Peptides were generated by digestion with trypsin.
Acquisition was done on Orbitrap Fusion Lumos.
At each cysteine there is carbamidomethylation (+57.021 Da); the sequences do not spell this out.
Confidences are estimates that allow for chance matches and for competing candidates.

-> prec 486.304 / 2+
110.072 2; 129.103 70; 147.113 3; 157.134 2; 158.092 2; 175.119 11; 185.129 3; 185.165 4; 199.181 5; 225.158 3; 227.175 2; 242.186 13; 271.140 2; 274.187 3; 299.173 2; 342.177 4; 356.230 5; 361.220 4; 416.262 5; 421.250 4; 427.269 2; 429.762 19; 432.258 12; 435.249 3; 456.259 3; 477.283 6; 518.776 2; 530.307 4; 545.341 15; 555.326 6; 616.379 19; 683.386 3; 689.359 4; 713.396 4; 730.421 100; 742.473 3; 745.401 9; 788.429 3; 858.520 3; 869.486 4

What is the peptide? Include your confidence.
LKNALASVR
Estimated probability: 0.99

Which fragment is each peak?
175.119	y1 +R
274.187	y2 +V
361.220	y3 +S
432.258	y4 +A
545.341	y5 +L
616.379	y6 +A
730.421	y7 +N
858.520	y8 +K
429.762	y8 2+
242.186	b2 +LK
356.230	b3 +N
427.269	b4 +A
158.092	y1-NH3
713.396	y7-NH3
421.250	y8-NH3 2+
225.158	b2-NH3
157.134	int(AL-CO)
185.129	int(AL)
299.173	int(NAL)

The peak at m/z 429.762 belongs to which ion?
At m/z 429.762: y8 2+, corresponding to the last 8 residues (KNALASVR), charge 2+.

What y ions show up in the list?
y1, y2, y3, y4, y5, y6, y7 and y8.

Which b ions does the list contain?
b2, b3 and b4.